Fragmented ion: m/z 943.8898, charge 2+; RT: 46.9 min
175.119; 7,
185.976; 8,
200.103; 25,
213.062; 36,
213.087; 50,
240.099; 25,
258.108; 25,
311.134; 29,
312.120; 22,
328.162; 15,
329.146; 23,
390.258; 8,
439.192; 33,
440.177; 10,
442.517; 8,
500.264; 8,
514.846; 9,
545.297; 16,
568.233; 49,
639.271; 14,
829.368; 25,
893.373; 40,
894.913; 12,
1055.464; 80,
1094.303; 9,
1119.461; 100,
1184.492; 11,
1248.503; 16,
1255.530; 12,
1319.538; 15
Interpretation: [Gln->pyro-Glu]-QQAQEAEPEPESM[Oxidation]EER, near certain
Mods: cyclisation to pyroglutamate on the N-terminus and oxidation on M13 | Theoretical neutral mass: 1885.7636 Da | Share of listed intensity explained: 70% | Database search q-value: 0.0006 | Protein: Uncharacterized protein (CHLRE_13g567500v5, A0A2K3CZI3) | Position in protein: 731-746 | Taxon: Chlamydomonas reinhardtii | Stretches of unproven order: Q1-Q2, P8-E9, P10-E15
Peak identities: y1 +R = 175.119, y7 = 893.373, y9 +PE = 1119.461, y10 +E = 1248.503, y11 +A = 1319.538, b2 +[Gln->pyro-Glu]-QQ = 240.099, b3 +A = 311.134, b4 +Q = 439.192, b5 +E = 568.233, b6 +A = 639.271, y7-CH4SO = 829.368, y9-CH4SO = 1055.464, internal QA = 200.103, internal QE = 258.108, internal QAQ = 328.162, internal AQE = 329.146

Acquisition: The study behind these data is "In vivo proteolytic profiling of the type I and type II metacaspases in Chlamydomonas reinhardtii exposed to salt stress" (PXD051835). The sample material stems from Chlamydomonas reinhardtii. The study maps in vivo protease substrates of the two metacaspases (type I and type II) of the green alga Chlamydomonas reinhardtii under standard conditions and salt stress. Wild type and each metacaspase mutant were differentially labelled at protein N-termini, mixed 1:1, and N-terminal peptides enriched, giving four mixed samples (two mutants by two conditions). Experimental condition: material: cells; extract: N-terminal peptides enriched by strong cation exchange; mix: wild type (light label) and metacaspase mutant (heavy label). Cleaved with trypsin. The instrument was Q Exactive HF, and the fragmentation method was HCD.